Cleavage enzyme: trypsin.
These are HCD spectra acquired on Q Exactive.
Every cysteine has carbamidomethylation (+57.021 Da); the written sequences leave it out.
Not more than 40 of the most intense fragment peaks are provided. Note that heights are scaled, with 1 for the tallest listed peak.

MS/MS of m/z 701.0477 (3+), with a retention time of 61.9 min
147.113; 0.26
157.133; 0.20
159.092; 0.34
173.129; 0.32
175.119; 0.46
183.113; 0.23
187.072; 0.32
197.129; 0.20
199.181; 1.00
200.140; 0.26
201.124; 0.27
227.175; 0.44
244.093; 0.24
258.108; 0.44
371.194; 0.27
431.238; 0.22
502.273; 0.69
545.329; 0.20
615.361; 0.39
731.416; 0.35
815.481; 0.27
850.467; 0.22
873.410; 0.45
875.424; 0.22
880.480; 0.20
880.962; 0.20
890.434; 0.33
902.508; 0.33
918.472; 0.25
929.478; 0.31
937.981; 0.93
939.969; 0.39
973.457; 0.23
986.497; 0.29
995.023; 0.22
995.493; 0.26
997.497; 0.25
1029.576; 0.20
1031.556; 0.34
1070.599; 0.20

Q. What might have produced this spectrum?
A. LLDTLRETQESLSLAQQR
Confidence: high

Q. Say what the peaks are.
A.
ion	m/z
SL-28 internal	173.129
y1	175.119
SL-18 internal	183.113
a2	199.181
SL internal	201.124
b2	227.175
QE internal	258.108
y3	431.238
y4	502.273
y5	615.361
y7	815.481
y15^2	880.480
y8	902.508
y16-17^2	929.478
y16^2	937.981
y9	1031.556
b9	1070.599
Further peaks fit a co-eluting peptide: GEGEGQIWGLVEK (2+, m/z 701.35): y1 147.113, b2 187.072, b3 244.093, y5 545.329, y6 731.416, y9 1029.576